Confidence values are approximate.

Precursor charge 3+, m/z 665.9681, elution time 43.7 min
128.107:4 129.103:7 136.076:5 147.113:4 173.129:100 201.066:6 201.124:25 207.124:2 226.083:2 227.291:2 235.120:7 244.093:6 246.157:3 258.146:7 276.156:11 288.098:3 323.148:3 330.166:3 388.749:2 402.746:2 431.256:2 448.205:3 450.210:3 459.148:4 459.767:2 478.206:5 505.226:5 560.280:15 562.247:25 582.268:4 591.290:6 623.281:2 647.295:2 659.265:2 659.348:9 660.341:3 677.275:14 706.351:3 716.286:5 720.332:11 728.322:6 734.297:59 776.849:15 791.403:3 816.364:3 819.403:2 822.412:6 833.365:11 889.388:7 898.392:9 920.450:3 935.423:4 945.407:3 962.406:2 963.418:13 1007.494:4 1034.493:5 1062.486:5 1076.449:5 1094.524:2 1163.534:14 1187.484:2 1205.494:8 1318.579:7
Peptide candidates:
1. TVENPHLENEVGN(deam)GGGDEK (confident, 99%)
Mass error: +0.4 ppm
Share of listed intensity explained: 78%
Bond coverage: 16 of 18
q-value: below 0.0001
Neutral mass: 1994.882 Da
Residues the ladder does not order: T1-V2, G16-D17
Explained peaks: 147.113 y_1, 276.156 y_2, 448.205 y_4, 505.226 y_5, 562.247 y_6, 677.275 y_7, 734.297 y_8, 833.365 y_9, 962.406 y_10, 1076.449 y_11, 1205.494 y_12, 1318.579 y_13, 728.322 y_14 2+, 776.849 y_15 2+, 898.392 y_17 2+, 201.124 b_2, 330.166 b_3, 791.403 b_7, 920.450 b_8, 1034.493 b_9, 1163.534 b_10, 582.268 b_10 2+, 129.103 y_1-H2O, 258.146 y_2-H2O, 659.265 y_7-H2O, 716.286 y_8-H2O, 1187.484 y_12-H2O, 889.388 y_17-H2O 2+, 173.129 a_2, 207.124 internal-PH-CO, 226.083 internal-EN-H2O, 235.120 internal-PH, 244.093 internal-EN, 478.206 internal-ENPH, 591.290 internal-PHLEN, 720.332 internal-PHLENE

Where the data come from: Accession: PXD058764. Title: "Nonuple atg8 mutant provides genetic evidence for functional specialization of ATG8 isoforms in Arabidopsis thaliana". Sample source (organism): Arabidopsis thaliana. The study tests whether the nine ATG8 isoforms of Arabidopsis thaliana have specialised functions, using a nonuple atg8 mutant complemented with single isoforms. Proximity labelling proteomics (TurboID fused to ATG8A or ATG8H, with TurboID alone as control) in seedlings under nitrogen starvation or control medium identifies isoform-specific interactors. Sample details: strain: Col-0; material: seedlings, 7-day-old; extract: streptavidin pull-down of biotinylated proteins, on-bead trypsin digest. The protein sample was treated with trypsin for digestion. Acquisition: HCD on Orbitrap Exploris 480.